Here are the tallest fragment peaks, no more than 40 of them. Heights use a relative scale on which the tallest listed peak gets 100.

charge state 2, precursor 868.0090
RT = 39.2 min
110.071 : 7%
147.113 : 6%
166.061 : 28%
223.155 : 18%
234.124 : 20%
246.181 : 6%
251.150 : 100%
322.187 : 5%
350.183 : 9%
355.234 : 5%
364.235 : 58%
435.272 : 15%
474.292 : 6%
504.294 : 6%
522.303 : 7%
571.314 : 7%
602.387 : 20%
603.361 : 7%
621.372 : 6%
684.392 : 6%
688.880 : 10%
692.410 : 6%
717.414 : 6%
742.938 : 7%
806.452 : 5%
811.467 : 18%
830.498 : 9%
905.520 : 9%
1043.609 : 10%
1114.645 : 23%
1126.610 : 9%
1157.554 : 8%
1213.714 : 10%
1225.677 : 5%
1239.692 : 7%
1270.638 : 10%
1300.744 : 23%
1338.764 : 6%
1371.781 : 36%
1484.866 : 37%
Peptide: IHLASVANVLDKDLVK (0.99)
PTMs: none
Monoisotopic mass: 1734.0040 Da
Precursor error: -0.3 ppm
Share of listed intensity explained: 80%
Cleavages seen: 15 of 15
Protein match: Triosephosphate isomerase (tpiA, A0A2M8TS90)
Peptide ends: one end was not made by the enzyme
Order taken from the database: none
Fragment assignments: imm(H) 110.07, y1 147.11, a2 223.16, y2 246.18, b2 251.15, HLA internal 322.19, b3 364.24, b4 435.27, y4 474.29, b5-H2O 504.29, b5 522.30, y5 602.39, b6-H2O 603.36, b6 621.37, b13^2 688.88, b7 692.41, y6 717.41, y14^2 742.94, b8 806.45, y15^2 811.47, y7 830.50, b9 905.52, y9 1043.61, y10 1114.65, y11 1213.71, y12 1300.74, y13 1371.78, y14 1484.87

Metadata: The sample was prepared from Prevotella intermedia ATCC 25611 = DSM 20706. Sample details: strain: ATCC 25611. Proteins were digested with trypsin. These are HCD spectra acquired on Orbitrap Fusion Lumos.